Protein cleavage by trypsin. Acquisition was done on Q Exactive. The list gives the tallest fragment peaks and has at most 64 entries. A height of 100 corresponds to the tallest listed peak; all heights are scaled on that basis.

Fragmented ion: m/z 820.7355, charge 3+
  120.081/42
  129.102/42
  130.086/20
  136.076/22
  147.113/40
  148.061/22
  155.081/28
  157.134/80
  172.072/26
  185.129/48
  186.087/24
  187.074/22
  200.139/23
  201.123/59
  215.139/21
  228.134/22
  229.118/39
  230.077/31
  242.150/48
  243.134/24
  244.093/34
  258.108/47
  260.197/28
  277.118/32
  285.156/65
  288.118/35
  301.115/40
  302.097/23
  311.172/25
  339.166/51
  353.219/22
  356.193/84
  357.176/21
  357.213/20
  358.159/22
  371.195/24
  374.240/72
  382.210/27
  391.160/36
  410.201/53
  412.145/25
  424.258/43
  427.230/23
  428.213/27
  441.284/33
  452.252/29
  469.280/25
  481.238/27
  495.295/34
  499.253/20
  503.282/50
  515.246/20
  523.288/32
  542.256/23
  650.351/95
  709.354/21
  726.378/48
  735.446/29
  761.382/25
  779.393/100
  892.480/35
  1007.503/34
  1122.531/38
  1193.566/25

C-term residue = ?
K, lysine.

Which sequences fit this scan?
ALNGLAADIQANDADDIEFENIK [0.99]

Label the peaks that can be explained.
[(120.081, "immonium F"), (129.102, "y1-H2O"), (130.086, "y1-NH3"), (147.113, "y1"), (157.134, "a2"), (172.072, "NG internal"), (185.129, "b2"), (186.087, "AN internal"), (200.139, "LN-CO internal"), (201.123, "DI-CO internal"), (215.139, "IE-CO internal"), (228.134, "LN internal"), (229.118, "DI internal"), (230.077, "ND internal"), (242.150, "IQ internal"), (243.134, "IE internal"), (244.093, "EN internal"), (258.108, "AAD internal"), (260.197, "y2"), (277.118, "EF internal"), (285.156, "LNG internal"), (301.115, "AND internal"), (302.097, "DAD internal"), (339.166, "b4-NH3"), (356.193, "b4"), (357.176, "DIQ internal"), (357.213, "y3-NH3"), (358.159, "DIE internal"), (371.195, "LAAD internal"), (374.240, "y3"), (391.160, "FEN internal"), (427.230, "IQAN internal"), (428.213, "ADIQ internal"), (441.284, "a5"), (452.252, "b5-NH3"), (469.280, "b5"), (503.282, "y4"), (523.288, "b6-NH3"), (650.351, "y5"), (709.354, "b8-NH3"), (726.378, "b8"), (761.382, "y6-H2O"), (779.393, "y6"), (892.480, "y7"), (1007.503, "y8"), (1122.531, "y9"), (1193.566, "y10")]

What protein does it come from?
Cofilin (AA0117_g4037, A0A177DJS2, Alternaria alternata), residues 122 to 144.

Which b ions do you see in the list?
b2, b4, b5 and b8.

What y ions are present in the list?
y1, y2, y3, y4, y5, y6, y7, y8, y9 and y10.

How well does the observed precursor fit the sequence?
m/z calculated: 820.7345. Resulting error: +1.2 ppm.